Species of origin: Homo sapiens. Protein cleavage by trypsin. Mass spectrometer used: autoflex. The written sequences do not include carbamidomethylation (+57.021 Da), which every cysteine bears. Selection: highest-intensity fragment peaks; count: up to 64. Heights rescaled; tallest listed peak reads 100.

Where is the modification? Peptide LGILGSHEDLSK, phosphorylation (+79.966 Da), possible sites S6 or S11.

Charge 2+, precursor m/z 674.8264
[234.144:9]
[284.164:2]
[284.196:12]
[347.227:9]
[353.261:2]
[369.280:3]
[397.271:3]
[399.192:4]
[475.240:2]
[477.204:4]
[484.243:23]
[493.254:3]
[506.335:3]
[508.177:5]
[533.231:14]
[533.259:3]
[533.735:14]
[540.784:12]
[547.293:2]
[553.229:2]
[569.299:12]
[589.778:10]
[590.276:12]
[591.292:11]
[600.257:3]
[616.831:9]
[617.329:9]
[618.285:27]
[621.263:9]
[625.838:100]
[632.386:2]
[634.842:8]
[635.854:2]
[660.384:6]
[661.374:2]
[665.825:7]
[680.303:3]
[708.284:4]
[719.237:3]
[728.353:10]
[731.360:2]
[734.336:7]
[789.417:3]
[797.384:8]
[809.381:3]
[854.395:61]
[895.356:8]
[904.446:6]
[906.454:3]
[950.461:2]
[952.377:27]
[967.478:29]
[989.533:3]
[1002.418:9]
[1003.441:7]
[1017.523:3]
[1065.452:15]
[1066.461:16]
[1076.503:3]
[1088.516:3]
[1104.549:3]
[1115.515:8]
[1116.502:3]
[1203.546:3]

Ion evidence (y5 at 591.292, y6 at 728.353 and b9 at 1002.418) fits S6, not S11. The modification resides on S6; written in full, LGILGS[Phospho]HEDLSK.

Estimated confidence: 99%
Peak annotations:
625.838: p-H3PO4²⁺
854.395: y8-H3PO4
967.478: y9-H3PO4
618.285: y11²⁺
952.377: y8
484.243: y9-H3PO4²⁺
1066.461: y9 isotope
1065.452: y9
533.735: y9²⁺ isotope
533.231: y9²⁺
540.784: y10-H3PO4²⁺
590.276: y10²⁺ isotope
284.196: b3
569.299: y11-H3PO4²⁺
591.292: y5
589.778: y10²⁺
728.353: y6
1002.418: b9
234.144: y2
347.227: y3
797.384: y7-H3PO4
895.356: y7
1115.515: b10
665.825: p-H2O²⁺
904.446: b9-H3PO4
660.384: b7-H3PO4
399.192: y7-H3PO4²⁺
1104.549: b11-H3PO4
789.417: b8-H3PO4
1017.523: b10-H3PO4